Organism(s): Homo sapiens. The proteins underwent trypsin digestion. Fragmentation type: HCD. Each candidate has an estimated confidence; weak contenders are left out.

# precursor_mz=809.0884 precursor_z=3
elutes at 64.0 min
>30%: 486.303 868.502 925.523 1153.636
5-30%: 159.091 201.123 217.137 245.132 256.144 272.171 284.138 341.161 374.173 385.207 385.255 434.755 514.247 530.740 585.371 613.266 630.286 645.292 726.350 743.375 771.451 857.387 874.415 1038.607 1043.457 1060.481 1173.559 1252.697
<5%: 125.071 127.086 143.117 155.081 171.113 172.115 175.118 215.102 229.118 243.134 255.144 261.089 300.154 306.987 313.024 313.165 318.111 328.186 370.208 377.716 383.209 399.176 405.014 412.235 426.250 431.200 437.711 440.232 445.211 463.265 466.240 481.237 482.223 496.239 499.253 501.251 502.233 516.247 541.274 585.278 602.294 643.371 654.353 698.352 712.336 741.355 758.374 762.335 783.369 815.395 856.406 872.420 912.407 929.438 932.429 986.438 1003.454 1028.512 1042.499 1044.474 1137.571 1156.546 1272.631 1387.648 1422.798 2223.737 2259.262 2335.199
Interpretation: MLEAANLMEGLVDIGPWVTLPR - confident, 99%
Mods: none
Elemental formula: C109H177N27O31S2
Calculated monoisotopic mass: 2424.2545 Da
Precursor error: -4.6 ppm
From protein: Zinc finger protein 44 (ZNF44, P15621)
Measured neutral mass: 2424.243 Da
Order taken from the database: M1-L2
Peak identities: 127.086 = internal-GP-CO | 143.117 = internal-GL-CO | 155.081 = internal-GP | 159.091 = immonium W | 171.113 = internal-GL | 175.118 = y1 | 201.123 = internal-VT | 215.102 = internal-VD | 217.137 = a2 | 229.118 = internal-DI | 243.134 = internal-LE | 245.132 = b2 | 255.144 = y2-NH3 | 256.144 = internal-PW-CO | 261.089 = internal-ME | 272.171 = y2 | 284.138 = internal-PW | 300.154 = internal-EGL | 318.111 = internal-MEG | 328.186 = internal-LVD | 341.161 = internal-GPW | 370.208 = internal-AANL | 374.173 = b3 | 377.716 = y6-NH3^2 | 383.209 = internal-PWV | 385.207 = internal-LEAA | 385.255 = y3 | 434.755 = y7^2 | 440.232 = internal-GPWV | 445.211 = b4 | 463.265 = y8^2 | 486.303 = y4 | 516.247 = b5 | 585.371 = y5 | 602.294 = a6 | 613.266 = b6-NH3 | 630.286 = b6 | 726.350 = b7-NH3 | 743.375 = b7 | 771.451 = y6 | 856.406 = b8-H2O | 857.387 = b8-NH3 | 868.502 = y7 | 874.415 = b8 | 925.523 = y8 | 986.438 = b9-NH3 | 1003.454 = b9 | 1038.607 = y9 | 1043.457 = b10-NH3 | 1060.481 = b10 | 1153.636 = y10 | 1156.546 = b11-NH3 | 1173.559 = b11 | 1252.697 = y11 | 1272.631 = b12 | 1387.648 = b13 | 1422.798 = y13